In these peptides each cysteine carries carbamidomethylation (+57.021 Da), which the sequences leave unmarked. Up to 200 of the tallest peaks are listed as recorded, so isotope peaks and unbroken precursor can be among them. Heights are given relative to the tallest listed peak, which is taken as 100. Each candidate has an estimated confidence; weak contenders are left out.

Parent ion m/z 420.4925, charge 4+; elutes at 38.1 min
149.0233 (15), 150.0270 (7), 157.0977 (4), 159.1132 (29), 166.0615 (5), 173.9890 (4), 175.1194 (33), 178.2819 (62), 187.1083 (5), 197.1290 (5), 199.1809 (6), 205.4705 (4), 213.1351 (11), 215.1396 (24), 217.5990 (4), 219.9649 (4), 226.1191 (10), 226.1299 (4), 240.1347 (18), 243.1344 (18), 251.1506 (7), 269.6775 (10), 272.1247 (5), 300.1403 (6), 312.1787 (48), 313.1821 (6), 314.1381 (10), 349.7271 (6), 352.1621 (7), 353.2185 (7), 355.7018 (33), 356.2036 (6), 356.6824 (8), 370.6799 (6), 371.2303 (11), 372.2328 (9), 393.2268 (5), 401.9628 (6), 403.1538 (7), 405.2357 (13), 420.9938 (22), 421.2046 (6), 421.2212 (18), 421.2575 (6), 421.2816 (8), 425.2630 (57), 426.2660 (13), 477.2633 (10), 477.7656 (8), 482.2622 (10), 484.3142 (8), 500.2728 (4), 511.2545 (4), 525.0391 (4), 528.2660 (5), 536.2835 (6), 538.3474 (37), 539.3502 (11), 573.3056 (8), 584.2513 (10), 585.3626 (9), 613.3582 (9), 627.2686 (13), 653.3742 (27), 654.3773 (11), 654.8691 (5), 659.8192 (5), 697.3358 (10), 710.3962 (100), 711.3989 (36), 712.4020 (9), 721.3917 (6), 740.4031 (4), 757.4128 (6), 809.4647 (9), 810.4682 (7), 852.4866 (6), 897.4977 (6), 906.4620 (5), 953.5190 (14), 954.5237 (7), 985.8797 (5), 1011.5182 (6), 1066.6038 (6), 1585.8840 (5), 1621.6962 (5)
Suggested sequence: IEKLEIGSVGDIIHR
Confidence: 50%
Other contenders: IEKLELGSVGDIIHR - 50%
The sequence fits with Ile and with Leu.
Precursor neutral mass: 1677.941 Da
Peak assignments for the first candidate: 157.0977 [internal VG]; 159.1132 [internal SV-28]; 175.1194 [y1]; 187.1083 [internal SV]; 213.1351 [y3^2+]; 215.1396 [a2]; 243.1344 [b2]; 251.1506 [internal IH]; 269.6775 [y4^2+]; 272.1247 [internal VGD]; 312.1787 [y2]; 313.1821 [y2 isotope]; 353.2185 [b3-18]; 355.7018 [y6^2+]; 356.2036 [y6^2+ isotope]; 371.2303 [b3]; 405.2357 [y7^2+]; 425.2630 [y3]; 426.2660 [y3 isotope]; 477.2633 [y9^2+]; 477.7656 [y9^2+ isotope]; 484.3142 [b4]; 500.2728 [internal EKLE]; 538.3474 [y4]; 539.3502 [y4 isotope]; 585.3626 [a5]; 613.3582 [b5]; 653.3742 [y5]; 654.3773 [y5 isotope]; 654.8691 [y12^2+]; 710.3962 [y6]; 711.3989 [y6 isotope]; 712.4020 [y6 2nd isotope]; 809.4647 [y7]; 810.4682 [y7 isotope]; 852.4866 [b8-18]; 953.5190 [y9]; 954.5237 [y9 isotope]; 1066.6038 [y10]

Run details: Sample conditions: organism: Bacillus subtilis; material: purified RNA polymerase complex; genotype: RNAP from helD and rpoE (delta) deletion strain; treatment: delta added; extract: SEC-enriched crosslinked peptides; fraction: SEC fraction 8. Digestion of the proteins employed trypsin. Run on Orbitrap Fusion Lumos.